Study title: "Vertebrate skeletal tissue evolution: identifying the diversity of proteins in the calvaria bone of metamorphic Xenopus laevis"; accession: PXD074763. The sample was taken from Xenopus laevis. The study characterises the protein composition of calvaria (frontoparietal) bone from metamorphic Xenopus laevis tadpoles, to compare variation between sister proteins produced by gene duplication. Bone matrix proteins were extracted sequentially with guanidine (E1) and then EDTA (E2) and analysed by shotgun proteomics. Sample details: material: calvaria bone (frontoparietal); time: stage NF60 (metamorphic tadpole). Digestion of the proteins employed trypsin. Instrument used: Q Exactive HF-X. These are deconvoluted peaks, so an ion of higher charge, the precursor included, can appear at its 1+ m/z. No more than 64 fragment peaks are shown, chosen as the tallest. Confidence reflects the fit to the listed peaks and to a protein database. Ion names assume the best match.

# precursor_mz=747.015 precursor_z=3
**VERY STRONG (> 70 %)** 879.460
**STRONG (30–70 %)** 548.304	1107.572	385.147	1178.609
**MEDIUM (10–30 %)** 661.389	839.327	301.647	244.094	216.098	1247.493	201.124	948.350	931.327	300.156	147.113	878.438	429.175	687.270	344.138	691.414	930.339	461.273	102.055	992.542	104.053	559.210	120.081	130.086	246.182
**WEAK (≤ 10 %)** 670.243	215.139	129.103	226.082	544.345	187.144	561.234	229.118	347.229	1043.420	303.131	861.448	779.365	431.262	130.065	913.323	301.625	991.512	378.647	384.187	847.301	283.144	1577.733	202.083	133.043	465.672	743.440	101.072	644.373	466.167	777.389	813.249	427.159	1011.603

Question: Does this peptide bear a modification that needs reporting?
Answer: Yes, the peptide is modified: carbamidomethylation on C7.

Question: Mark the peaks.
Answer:
m/z 147.113: y1+ +K
m/z 246.182: y2+ +V
m/z 347.229: y3+ +T
m/z 461.273: y4+ +N
m/z 548.304: y5+ +S
m/z 661.389: y6+ +L
m/z 879.460: y8+ +MS
m/z 992.542: y9+ +L
m/z 1107.572: y10+ +D
m/z 1178.609: y11+ +A
m/z 244.094: b2+ +NE
m/z 559.210: b5+ +SNN
m/z 687.270: b6+ +Q
m/z 847.301: b7+ +C(+57.02)
m/z 948.350: b8+ +T
m/z 1247.493: b11+ +LAD
m/z 129.103: y1-H2O+
m/z 130.086: y1-NH3+
m/z 861.448: y8-H2O+
m/z 226.082: b2-H2O+
m/z 427.159: b4-H2O+
m/z 670.243: b6-NH3+
m/z 930.339: b8-H2O+
m/z 931.327: b8-NH3+
m/z 1043.420: b9-H2O+
m/z 216.098: a2+
m/z 303.131: a3+
m/z 187.144: int. TL-CO
m/z 201.124: int. SL
m/z 202.083: int. SN
m/z 215.139: int. TL
m/z 229.118: int. DL
m/z 300.156: int. LAD
m/z 101.072: immonium Q
m/z 102.055: immonium E
m/z 104.053: immonium M
m/z 133.043: immonium C(cam)

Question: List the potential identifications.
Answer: NESNNQC(+57.02)TLADLMSLSNTVK
Posterior probability: 0.99

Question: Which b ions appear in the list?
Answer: b2, b5, b6, b7, b8 and b11.

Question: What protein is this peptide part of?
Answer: Resistin-like beta (retn.1.S, A0A310UEM8), residues 18 to 37.

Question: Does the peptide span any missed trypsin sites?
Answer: No, none.